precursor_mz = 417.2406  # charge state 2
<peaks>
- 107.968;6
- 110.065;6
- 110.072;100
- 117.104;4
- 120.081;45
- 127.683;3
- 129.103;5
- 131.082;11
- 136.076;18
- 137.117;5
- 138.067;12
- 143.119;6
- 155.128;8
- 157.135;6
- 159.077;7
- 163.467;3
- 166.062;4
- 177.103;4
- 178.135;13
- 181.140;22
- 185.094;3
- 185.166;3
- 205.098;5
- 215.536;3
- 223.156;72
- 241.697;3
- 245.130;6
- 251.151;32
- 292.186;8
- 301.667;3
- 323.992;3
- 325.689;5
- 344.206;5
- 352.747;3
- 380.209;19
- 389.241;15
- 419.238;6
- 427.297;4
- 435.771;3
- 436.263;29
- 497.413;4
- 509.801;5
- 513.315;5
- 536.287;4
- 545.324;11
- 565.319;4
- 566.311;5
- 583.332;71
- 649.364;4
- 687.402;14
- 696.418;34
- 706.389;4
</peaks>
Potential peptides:
1. HIFPASR[+6.0201] (secure)
Precursor mass error: +1.9 ppm
Share of listed intensity explained: 68%
Bond coverage: 5 of 6
Peak annotations:
- 181.140: y1 +R[+6.0201]
- 436.263: y4 +PAS
- 583.332: y5 +F
- 696.418: y6 +I
- 251.151: b2 +HI
- 566.311: b5 +FPA
- 419.238: y4-NH3
- 565.319: y5-H2O
- 380.209: b3-H2O
- 223.156: a2
- 131.082: int AS-CO
- 159.077: int AS
- 245.130: int FP
- 110.072: immonium H
- 120.081: immonium F

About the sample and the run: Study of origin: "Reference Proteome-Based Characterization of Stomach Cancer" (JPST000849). The sample was obtained from Homo sapiens. Sample details: strain: SNU-16; material: cells; health: stomach cancer; fraction: fraction 6. The sample was digested using trypsin. Measured on Q Exactive (HCD).